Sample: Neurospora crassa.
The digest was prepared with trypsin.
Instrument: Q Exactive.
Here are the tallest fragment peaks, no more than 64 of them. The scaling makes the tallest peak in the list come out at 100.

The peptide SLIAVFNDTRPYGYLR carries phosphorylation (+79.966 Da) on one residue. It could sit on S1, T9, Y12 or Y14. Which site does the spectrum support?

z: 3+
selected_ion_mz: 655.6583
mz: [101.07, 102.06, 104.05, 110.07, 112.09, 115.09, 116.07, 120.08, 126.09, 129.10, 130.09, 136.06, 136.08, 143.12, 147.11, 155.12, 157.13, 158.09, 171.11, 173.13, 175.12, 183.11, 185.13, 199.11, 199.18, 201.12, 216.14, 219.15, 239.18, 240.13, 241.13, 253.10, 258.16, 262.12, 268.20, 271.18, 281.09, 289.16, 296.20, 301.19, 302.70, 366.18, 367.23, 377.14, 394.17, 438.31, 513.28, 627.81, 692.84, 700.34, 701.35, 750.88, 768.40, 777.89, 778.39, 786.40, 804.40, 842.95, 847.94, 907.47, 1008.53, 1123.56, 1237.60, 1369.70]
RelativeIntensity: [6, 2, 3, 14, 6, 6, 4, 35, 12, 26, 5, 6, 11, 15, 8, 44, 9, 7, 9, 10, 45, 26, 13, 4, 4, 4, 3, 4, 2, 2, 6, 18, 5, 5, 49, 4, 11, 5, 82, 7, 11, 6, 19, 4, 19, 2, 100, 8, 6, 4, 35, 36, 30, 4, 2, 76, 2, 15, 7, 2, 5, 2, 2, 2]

Localized to S1: S(+79.97)LIAVFNDTRPYGYLR. Take y8^2 at 513.28, y12^2 at 750.88 and y13^2 at 786.40: this evidence fits S1 and not T9. The signal assigned to y8^2 at 513.28, y12^2 at 750.88 and y13^2 at 786.40 is compatible with S1 and not with Y12. Agreement with y8^2 at 513.28, y12^2 at 750.88 and y13^2 at 786.40 is found for S1 but not for Y14.

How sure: 0.99
Peak assignments: 112.09 imm(R-NH3); 120.08 imm(F); 136.08 imm(Y); 143.12 int(AV-CO); 157.13 int(IA-CO); 158.09 y1-NH3; 171.11 int(AV); 175.12 y1; 183.11 b2-H3PO4; 185.13 int(IA); 253.10 a2; 258.16 int(TR); 262.12 int(FN); 271.18 y2-NH3; 281.09 b2; 296.20 b3-H3PO4; 366.18 a3; 367.23 b4-H3PO4; 377.14 int(FND); 394.17 b3; 513.28 y8^2; 627.81 y10^2; 692.84 y11-NH3^2; 701.35 y11^2; 750.88 y12^2; 768.40 y6; 777.89 y13-NH3^2; 786.40 y13^2; 842.95 y14^2; 1008.53 y8-NH3; 1123.56 y9-NH3; 1237.60 y10-NH3